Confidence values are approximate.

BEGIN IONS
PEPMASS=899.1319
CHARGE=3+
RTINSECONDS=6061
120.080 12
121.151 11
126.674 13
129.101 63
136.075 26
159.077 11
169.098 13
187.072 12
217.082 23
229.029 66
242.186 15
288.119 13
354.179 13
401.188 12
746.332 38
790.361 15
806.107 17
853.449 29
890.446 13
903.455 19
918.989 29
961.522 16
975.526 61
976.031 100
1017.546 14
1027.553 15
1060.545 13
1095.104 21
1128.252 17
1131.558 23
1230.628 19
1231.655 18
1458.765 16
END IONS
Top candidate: KLIC[+57.0215]C[+57.0215]DILDVLDKHLIPAANTGES
Probability: 0.90
Not ruled out: none close
Modified residues: carbamidomethylation on C4 and carbamidomethylation on C5 | Mass error: +0.7 ppm | Share of listed intensity explained: 53% | Cleavages seen: 8 of 23 | From protein: 14-3-3 protein epsilon (YWHAE, P62258) | Residues the ladder does not order: K1-L2, I3-D6, L8-D9, L11-L15, P17-A19, N20-S24
Interpreted peaks: 217.082: y2-H2O, 242.186: b2, 288.119: int(TGE), 354.179: int(PAAN), 746.332: y8, 790.361: b6, 853.449: b14-H2O++, 903.455: b7, 918.989: b15++, 975.526: b16++, 976.031: b16++ isotope, 1095.104: b19++, 1131.558: b9, 1230.628: b10

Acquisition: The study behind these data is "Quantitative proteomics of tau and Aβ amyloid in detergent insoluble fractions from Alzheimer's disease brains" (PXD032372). The sample was taken from Homo sapiens. Digest: Lys-N. Recorded with HCD fragmentation (instrument: Orbitrap Eclipse).